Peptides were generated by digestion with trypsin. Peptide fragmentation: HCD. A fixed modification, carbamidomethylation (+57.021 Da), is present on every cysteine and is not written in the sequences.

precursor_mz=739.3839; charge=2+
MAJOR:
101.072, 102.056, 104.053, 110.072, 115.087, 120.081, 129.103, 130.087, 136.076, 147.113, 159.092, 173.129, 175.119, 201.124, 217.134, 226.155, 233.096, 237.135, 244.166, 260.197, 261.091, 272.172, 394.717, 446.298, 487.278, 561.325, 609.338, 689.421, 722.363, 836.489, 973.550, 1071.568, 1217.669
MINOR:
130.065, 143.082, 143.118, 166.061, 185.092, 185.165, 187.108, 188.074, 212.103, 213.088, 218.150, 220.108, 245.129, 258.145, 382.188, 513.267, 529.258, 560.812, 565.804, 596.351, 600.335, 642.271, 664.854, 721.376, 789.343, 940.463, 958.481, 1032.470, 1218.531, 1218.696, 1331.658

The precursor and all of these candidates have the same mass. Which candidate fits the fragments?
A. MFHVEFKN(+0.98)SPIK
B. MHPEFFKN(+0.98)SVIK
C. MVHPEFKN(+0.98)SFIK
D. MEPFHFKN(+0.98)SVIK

Best fit: D
Matched fragment ions of the b and y series: 4 for A, 10 for B, 3 for C and 16 for D.

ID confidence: confident, 99%
Peaks accounted for: 147.113 y1; 260.197 y2; 446.298 y4; 561.325 y5; 689.421 y6; 836.489 y7; 973.550 y8; 487.278 y8^2; 560.812 y9^2; 1217.669 y10; 609.338 y10^2; 261.091 b2; 642.271 b5; 789.343 b6; 1032.470 b8; 1331.658 b11; 129.103 y1-18; 130.087 y1-17; 600.335 y10-18^2; 664.854 y11-18^2; 233.096 a2; 187.108 internal-SV; 217.134 internal-PF-28; 245.129 internal-PF; 382.188 internal-PFH; 529.258 internal-PFHF; 102.056 imm(E); 104.053 imm(M); 110.072 imm(H); 120.081 imm(F)